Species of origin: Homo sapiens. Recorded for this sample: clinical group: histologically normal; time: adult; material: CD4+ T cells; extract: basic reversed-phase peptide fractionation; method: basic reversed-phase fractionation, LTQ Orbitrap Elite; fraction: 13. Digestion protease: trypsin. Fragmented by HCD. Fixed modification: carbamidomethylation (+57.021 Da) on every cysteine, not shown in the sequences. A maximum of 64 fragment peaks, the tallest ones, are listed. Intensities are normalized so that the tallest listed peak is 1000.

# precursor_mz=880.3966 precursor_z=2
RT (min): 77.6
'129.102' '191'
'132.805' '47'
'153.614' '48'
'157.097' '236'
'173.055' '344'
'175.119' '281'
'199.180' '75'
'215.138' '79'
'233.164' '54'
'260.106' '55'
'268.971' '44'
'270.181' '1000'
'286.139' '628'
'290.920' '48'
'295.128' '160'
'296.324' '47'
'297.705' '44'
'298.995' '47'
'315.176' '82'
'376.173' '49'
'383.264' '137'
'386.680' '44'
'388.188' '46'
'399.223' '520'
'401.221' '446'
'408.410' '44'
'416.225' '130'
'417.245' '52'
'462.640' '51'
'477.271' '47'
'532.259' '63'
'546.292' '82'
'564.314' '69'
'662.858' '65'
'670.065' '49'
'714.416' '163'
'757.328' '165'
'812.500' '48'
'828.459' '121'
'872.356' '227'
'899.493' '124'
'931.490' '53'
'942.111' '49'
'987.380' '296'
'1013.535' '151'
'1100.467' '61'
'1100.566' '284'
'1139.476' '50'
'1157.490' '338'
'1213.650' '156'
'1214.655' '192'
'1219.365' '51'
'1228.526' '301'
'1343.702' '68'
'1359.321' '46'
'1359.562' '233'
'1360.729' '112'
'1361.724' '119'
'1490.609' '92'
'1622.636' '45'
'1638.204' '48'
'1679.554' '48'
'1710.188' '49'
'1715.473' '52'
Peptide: [+43.0058]-LLMMAGIDDCYTSAR (very high, 99%)
Precursor mass error: +2.7 ppm
Share of listed intensity explained: 54%
Protein: Small ribosomal subunit protein uS5 (RPS2, P15880)
Organism: Homo sapiens
Observed mass: 1758.779 Da
Residues the ladder does not order: C10-A14
Fragment ions:
ion	m/z
y1	175.119
y6	757.328
y7	872.356
y8	987.380
y9	1100.467
y10	1157.490
y11	1228.526
y12	1359.562
y13	1490.609
b1	157.097
b2	270.181
b3	401.221
b4	532.259
y3-H2O	315.176
y4-H2O	416.225
y10-H2O	1139.476
a1	129.102
int(MAG)	260.106
int(GID)	286.139
int(LMM)	376.173